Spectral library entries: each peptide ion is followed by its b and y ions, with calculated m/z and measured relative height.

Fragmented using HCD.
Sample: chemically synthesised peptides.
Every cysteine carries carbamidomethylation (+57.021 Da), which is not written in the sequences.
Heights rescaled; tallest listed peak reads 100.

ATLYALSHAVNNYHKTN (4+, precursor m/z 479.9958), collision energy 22
133.061	3 (y1+)
173.092	21 (b2+)
428.874	2 (y11+++)
466.569	5 (y12+++)
490.248	25 (y13+++)
499.262	4 (y4+)
530.762	2 (y9++)
544.602	82 (y14+++)
582.297	100 (y15+++)
599.292	4 (y10++)
615.980	15 (y16+++)
642.808	7 (y11++)
699.350	6 (y12++)
734.868	17 (y13++)
816.400	7 (y14++)

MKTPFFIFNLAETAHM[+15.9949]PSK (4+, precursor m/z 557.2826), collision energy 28
147.113	6 (y1+)
260.143	6 (b2+)
303.159	4 (b5++)
308.150	1 (y5++)
331.198	17 (y3+)
361.190	3 (b3+)
376.694	9 (b6++)
394.192	6 (y7++)
433.236	7 (b7++)
454.555	9 (y12+++)
458.243	2 (b4+)
458.713	9 (y8++)
478.233	8 (y4+)
492.250	2 (y13+++)
494.232	38 (y9++)
506.770	2 (b8++)
550.774	36 (y10++)
605.312	14 (b5+)
607.795	58 (y11++)
615.292	11 (y5+)
622.647	2 (y16+++)
656.329	2 (y17+++)
681.330	100 (y12++)
686.329	8 (y6+)
699.028	2 (y18+++)
737.872	24 (y13++)
752.380	37 (b6+)
787.377	14 (y7+)
811.406	6 (y14++)
865.464	20 (b7+)
916.419	18 (y8+)
933.466	1 (y16++)
987.456	22 (y9+)
1012.532	2 (b8+)
1100.541	2 (y10+)
1126.575	4 (b9+)

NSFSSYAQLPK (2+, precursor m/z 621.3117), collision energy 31
147.113	8 (y1+)
202.082	49 (b2+)
244.166	65 (y2+)
349.151	36 (b3+)
357.250	20 (y3+)
436.183	4 (b4+)
485.308	10 (y4+)
520.774	3 (y9++)
556.345	28 (y5+)
564.290	1 (y10++)
719.409	26 (y6+)
806.441	44 (y7+)
885.374	1 (b8+)
893.473	100 (y8+)
998.458	1 (b9+)
1040.541	48 (y9+)
1127.573	5 (y10+)

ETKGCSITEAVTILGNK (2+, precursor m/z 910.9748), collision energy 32
147.113	43 (y1+)
231.098	9 (b2+)
261.156	37 (y2+)
318.177	93 (y3+)
416.214	14 (b4+)
431.261	100 (y4+)
539.248	9 (b10++)
544.345	28 (y5+)
576.245	13 (b5+)
645.393	63 (y6+)
744.461	20 (y7+)
776.361	18 (b7+)
795.930	62 (y15++)
815.499	23 (y8+)
846.453	37 (y16++)
944.541	23 (y9+)
1045.589	62 (y10+)
1077.488	16 (b10+)
1158.673	20 (y11+)
1176.557	15 (b11+)
1245.705	27 (y12+)
1277.604	16 (b12+)
1390.688	8 (b13+)
1405.736	20 (y13+)
1462.757	36 (y14+)

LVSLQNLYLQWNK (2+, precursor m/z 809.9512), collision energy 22
147.113	12 (y1+)
213.160	54 (b2+)
261.156	43 (y2+)
300.192	31 (b3+)
413.276	12 (b4+)
447.235	69 (y3+)
541.334	24 (b5+)
575.294	63 (y4+)
603.817	17 (y9++)
655.377	13 (b6+)
660.359	18 (y10++)
688.378	61 (y5+)
703.875	75 (y11++)
753.409	11 (y12++)
768.461	29 (b7+)
851.441	100 (y6+)
931.525	21 (b8+)
964.525	32 (y7+)
1044.609	20 (b9+)
1078.568	78 (y8+)
1172.667	23 (b10+)
1206.627	78 (y9+)
1319.711	18 (y10+)
1358.747	13 (b11+)
1406.743	92 (y11+)
1472.790	6 (b12+)

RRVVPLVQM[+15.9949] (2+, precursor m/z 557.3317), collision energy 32
166.053	30 (y1+)
256.177	1 (b4++)
294.112	19 (y2+)
304.703	4 (b5++)
313.210	4 (b2+)
361.245	23 (b6++)
393.180	6 (y3+)
410.779	44 (b7++)
412.278	3 (b3+)
474.809	100 (b8++)
511.346	18 (b4+)
603.317	16 (y5+)
702.385	2 (y6+)
721.483	14 (b6+)
820.552	28 (b7+)
948.610	8 (b8+)

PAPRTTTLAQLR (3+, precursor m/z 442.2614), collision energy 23
169.097	32 (b2+)
363.201	7 (b7++)
416.262	7 (y3+)
419.743	7 (b8++)
487.299	11 (y4+)
578.844	100 (y10++)
614.362	21 (y11++)

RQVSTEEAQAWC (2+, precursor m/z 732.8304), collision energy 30
179.048	78 (y1+)
365.128	61 (y2+)
384.235	6 (b3+)
415.704	12 (b7++)
436.165	9 (y3+)
451.222	21 (b8++)
471.267	4 (b4+)
515.252	14 (b9++)
550.770	21 (b10++)
572.315	4 (b5+)
643.810	11 (b11++)
701.358	11 (b6+)
830.400	28 (b7+)
901.437	23 (b8+)
1029.496	40 (b9+)
1100.533	100 (b10+)
1286.612	25 (b11+)

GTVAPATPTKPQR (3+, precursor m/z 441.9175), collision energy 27
159.076	9 (b2+)
175.119	2 (y1+)
258.145	9 (b3+)
329.182	4 (b4+)
363.716	10 (y6++)
400.230	7 (y3+)
414.240	14 (y7++)
449.759	4 (y8++)
498.285	100 (y9++)
528.325	2 (y4+)
533.804	51 (y10++)
583.338	12 (y11++)
629.373	2 (y5+)
726.426	31 (y6+)
827.473	6 (y7+)
898.510	4 (y8+)
995.563	2 (y9+)

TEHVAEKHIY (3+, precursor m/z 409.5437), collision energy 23
182.081	38 (y1+)
231.098	17 (b2+)
269.635	2 (b5++)
280.663	4 (y4++)
295.165	11 (y2+)
368.156	11 (b3+)
380.703	5 (y6++)
398.203	1 (b7++)
430.237	7 (y7++)
432.224	3 (y3+)
466.733	24 (b8++)
467.225	17 (b4+)
498.767	100 (y8++)
523.275	37 (b9++)
538.262	4 (b5+)
560.319	4 (y4+)
563.288	32 (y9++)
667.305	3 (b6+)
689.362	4 (y5+)
760.399	8 (y6+)
795.400	3 (b7+)
859.467	3 (y7+)

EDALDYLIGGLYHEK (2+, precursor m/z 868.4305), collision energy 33
147.113	4 (y1+)
245.077	24 (b2+)
276.155	6 (y2+)
316.114	43 (b3+)
413.214	31 (y3+)
429.198	5 (b4+)
544.225	13 (b5+)
576.278	20 (y4+)
596.822	2 (y10++)
654.335	2 (y11++)
707.288	16 (b6+)
710.877	2 (y12++)
746.383	21 (y6+)
803.405	100 (y7+)
820.372	10 (b7+)
916.489	68 (y8+)
933.456	3 (b8+)
990.478	2 (b9+)
1029.573	41 (y9+)
1047.499	2 (b10+)
1160.583	2 (b11+)
1192.636	30 (y10+)
1307.663	39 (y11+)
1420.747	8 (y12+)
1491.784	2 (y13+)